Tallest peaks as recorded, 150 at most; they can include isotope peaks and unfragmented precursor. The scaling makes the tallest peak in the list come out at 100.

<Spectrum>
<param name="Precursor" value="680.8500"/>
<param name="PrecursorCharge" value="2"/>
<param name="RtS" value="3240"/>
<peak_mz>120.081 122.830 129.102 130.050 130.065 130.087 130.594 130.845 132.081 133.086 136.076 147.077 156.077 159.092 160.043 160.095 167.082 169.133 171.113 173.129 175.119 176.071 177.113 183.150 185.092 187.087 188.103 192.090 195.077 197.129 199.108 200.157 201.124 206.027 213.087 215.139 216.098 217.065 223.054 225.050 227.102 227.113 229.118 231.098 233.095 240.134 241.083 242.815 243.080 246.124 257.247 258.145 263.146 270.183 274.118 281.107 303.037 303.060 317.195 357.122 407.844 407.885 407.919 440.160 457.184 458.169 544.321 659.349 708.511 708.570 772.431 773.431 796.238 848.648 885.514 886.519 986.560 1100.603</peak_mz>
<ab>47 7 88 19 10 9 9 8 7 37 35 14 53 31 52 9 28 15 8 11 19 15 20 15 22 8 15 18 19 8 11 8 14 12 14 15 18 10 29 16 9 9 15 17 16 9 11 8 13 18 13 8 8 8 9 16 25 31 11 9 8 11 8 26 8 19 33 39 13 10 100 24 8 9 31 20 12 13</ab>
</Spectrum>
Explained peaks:
175.119,y1
233.095,a2
243.080,b2-H2O
317.195,y3
357.122,b3-H2O
458.169,b4-H2O
544.321,y5
659.349,y6
772.431,y7
773.431,y7 M+1
885.514,y8
886.519,y8 M+1
986.560,y9
1100.603,y10
Interpretation: EMNTILDNLAAR [99%]
Calculated mass: 1359.6816 Da
Precursor mass error: +2.8 ppm
Cleavages seen: 8 of 11
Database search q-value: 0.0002
Observed mass: 1359.685 Da
Cleavage: one end was not made by the enzyme
Order taken from the database: E1-M2, N8-L9

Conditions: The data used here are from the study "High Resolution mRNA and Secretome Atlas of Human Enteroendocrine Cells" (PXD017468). The sample derives from Homo sapiens. The proteins had been digested by trypsin. Fragmentation was carried out by HCD, with Q Exactive HF as the instrument.